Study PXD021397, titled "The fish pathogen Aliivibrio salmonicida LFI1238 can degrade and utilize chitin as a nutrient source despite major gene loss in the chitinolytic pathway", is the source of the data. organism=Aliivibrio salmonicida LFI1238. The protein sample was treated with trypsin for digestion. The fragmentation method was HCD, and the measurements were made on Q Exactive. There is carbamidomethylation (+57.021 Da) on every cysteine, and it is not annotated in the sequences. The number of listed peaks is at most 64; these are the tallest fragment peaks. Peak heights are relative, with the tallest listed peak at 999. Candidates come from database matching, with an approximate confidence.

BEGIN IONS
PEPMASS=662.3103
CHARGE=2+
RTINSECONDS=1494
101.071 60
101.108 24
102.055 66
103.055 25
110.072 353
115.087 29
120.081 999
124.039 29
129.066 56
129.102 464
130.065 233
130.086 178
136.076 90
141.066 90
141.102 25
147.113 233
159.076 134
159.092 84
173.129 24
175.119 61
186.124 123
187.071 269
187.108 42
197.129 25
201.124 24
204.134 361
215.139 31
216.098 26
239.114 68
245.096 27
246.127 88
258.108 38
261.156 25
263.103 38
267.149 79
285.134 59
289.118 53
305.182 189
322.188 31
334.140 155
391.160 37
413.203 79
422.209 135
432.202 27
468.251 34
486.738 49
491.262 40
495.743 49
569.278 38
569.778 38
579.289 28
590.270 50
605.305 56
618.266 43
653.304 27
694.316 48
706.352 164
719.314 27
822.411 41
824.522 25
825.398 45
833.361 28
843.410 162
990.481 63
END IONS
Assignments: 147.113: y1, 204.134: y2, 305.182: y3, 491.262: y4, 605.305: y5, 706.352: y6, 843.410: y7, 422.209: y7++, 990.481: y8, 495.743: y8++, 569.278: y9++, 187.071: b2, 334.140: b3, 618.266: b5, 719.314: b6, 833.361: b7, 129.102: y1-H2O, 130.086: y1-NH3, 186.124: y2-H2O, 187.108: y2-NH3, 825.398: y7-H2O, 413.203: y7-H2O++, 486.738: y8-H2O++, 159.076: a2, 590.270: a5, 653.304: precursor-H2O++, 216.098: int. TN, 239.114: int. HT, 285.134: int. FH, 432.202: int. FFH, 101.108: imm(K), 102.055: imm(E), 110.072: imm(H), 120.081: imm(F), 159.092: imm(W), 569.778: y9++ isotope
Top hit: GEFFHTNWTGK [0.99]
PTMs: none
Elemental formula: C62H82N16O17
Monoisotopic mass: 1322.6044 Da
Matched intensity: 78%
Cleavages seen: 9 of 10
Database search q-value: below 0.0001
Source protein: 6-phosphogluconate dehydrogenase, decarboxylating (gnd, B6ERV5)
Organism: Aliivibrio salmonicida
Observed mass: 1322.606 Da
Residues whose order the peaks leave open: G1-E2